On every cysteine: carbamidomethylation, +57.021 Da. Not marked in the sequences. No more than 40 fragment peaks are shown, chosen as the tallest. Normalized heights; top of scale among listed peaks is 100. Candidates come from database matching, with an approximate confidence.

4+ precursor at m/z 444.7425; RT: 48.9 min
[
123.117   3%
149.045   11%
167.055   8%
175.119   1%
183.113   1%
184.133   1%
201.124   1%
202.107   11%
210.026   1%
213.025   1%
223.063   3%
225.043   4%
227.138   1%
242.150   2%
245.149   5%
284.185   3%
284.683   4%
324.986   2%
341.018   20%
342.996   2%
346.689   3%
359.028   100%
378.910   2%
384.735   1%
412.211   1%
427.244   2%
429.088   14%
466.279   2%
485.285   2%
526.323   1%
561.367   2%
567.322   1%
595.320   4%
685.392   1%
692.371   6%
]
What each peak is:
175.119 → y1 +R
595.320 → y4 +YEK
692.371 → y5 +P
346.689 → y5^2
412.211 → y6^2 +M
466.279 → b4-H2O
201.124 → a2
Rank 1: EVVREVAGLMPYEKR
Match confidence: 0.90
Mods: none
Formula: C78H130N22O23S
Theoretical neutral mass: 1774.9400 Da
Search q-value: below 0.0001
Protein: 60S ribosomal protein L36 (Esi_0200_0017, D7FQH6)
Taxon: Ectocarpus siliculosus

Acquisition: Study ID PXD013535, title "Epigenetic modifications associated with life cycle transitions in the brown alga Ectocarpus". This one is from Ectocarpus siliculosus. Experimental condition: strain: Ec32; material: histones from isolated nuclei; extract: acid-extracted histones, SDS-PAGE gel band, protease digest. Protease for the digest: trypsin. The spectra come from Q Exactive HF-X, and fragmentation was by HCD.